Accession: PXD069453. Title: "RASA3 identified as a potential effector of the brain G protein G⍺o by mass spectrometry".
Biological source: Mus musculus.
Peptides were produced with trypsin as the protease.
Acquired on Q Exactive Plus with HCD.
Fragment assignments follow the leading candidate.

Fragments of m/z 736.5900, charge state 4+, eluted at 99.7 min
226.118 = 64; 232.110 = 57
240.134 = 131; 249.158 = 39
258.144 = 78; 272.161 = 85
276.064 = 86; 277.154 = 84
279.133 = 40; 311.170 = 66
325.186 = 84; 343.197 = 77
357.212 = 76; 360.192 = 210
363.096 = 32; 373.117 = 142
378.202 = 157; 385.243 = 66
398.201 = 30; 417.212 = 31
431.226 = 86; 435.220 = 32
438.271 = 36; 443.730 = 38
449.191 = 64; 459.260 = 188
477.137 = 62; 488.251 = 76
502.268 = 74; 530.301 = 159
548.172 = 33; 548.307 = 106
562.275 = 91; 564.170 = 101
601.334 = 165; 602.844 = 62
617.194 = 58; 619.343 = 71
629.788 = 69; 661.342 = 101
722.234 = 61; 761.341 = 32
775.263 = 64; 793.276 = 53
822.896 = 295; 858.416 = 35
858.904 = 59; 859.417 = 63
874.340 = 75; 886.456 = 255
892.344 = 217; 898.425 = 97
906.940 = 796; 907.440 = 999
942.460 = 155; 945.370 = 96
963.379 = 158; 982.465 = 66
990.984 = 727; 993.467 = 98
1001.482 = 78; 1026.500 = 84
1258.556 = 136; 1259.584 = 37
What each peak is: 993.47 -> y8, 822.90 -> y13^2+, 858.42 -> y14^2+ +A, 906.94 -> y15^2+ +P, 942.46 -> y16^2+ +A, 990.98 -> y17^2+ +P, 1026.50 -> y18^2+ +A, 258.14 -> b3 +VAS, 892.34 -> b10, 963.38 -> b11 +A, 898.43 -> y15-17^2+, 982.47 -> y17-17^2+, 240.13 -> b3-18, 311.17 -> b4-18, 398.20 -> b5-18, 874.34 -> b10-18, 945.37 -> b11-18, 363.10 -> int SC(+57.02)D, 907.44 -> y15^2+ isotope
Matches:
#1 VASASGGSC(+57.02)DAPAPAPFNHRPGRPYC(+57.02)PF: 0.90
Chemical formula: C128H187N39O38S2
Explained intensity: 53%
Cleavages seen: 8 of 27
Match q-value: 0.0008
Protein's organism: Mus musculus
Specificity: one end was not made by the enzyme
Residues whose order the peaks leave open: V1-S3, A4-D10, P16-R20, P21-F28